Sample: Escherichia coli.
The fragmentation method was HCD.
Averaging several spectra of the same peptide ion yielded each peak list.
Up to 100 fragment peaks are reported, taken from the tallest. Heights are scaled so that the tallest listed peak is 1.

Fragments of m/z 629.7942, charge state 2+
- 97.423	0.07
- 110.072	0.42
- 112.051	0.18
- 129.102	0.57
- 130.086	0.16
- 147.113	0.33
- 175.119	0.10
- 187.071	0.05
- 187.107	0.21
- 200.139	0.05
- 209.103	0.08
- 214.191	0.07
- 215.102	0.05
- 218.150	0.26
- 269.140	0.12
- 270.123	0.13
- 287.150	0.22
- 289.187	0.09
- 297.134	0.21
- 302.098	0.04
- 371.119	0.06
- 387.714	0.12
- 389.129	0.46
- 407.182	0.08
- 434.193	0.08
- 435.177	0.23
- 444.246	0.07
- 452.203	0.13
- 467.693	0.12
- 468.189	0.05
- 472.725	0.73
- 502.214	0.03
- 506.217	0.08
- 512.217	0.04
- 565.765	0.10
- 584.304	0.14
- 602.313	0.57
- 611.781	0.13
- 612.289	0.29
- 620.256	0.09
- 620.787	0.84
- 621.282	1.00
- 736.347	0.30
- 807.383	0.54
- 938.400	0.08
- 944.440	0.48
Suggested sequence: QWHADGSSTAAK
Conf.: confident
PTMs: none
Theoretical neutral mass: 1257.5738 Da
Cleavages seen: 8 of 11
Source protein: Leucine-specific-binding protein (livK, P04816)
Order taken from the database: D5-S8
Fragment ions:
y1 +K 147.113
y2 +A 218.150
y3 +A 289.187
y8 736.347
y9 +A 807.383
y10 +H 944.440
y10 2+ 472.725
y11 2+ +W 565.765
b3 +QWH 452.203
b8 2+ 435.177
y1-H2O 129.102
y1-NH3 130.086
y2-H2O 200.139
b2-H2O 297.134
b3-H2O 434.193
b4-NH3 506.217
b5-H2O 620.256
b10-H2O 2+ 512.217
a2 287.150
precursor-H2O 2+ 620.787
precursor-NH3 2+ 621.282
AD internal 187.071
HA internal 209.103
imm(H) 110.072